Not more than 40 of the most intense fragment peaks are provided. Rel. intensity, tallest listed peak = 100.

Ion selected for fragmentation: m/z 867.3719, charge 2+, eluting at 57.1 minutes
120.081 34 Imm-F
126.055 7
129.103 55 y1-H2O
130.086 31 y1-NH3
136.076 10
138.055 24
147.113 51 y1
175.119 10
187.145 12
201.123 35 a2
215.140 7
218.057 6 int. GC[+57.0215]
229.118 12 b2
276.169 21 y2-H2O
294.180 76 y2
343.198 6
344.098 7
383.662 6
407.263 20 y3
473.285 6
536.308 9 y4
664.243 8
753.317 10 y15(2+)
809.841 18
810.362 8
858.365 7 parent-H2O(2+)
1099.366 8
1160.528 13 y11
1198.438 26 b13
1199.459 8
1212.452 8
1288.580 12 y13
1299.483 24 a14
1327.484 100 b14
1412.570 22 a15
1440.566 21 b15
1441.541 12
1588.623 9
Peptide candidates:
#1 DLGC[+57.0215]GAGGGTNSEEIFK with a sodium ion in place of a proton (+21.982 Da); the site is not settled (0.40)
Observed mass: 1732.729 Da

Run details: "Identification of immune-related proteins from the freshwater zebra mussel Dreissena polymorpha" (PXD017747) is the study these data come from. Origin (species): Dreissena polymorpha. Digestion of the proteins employed trypsin. Instrument used: Q Exactive HF.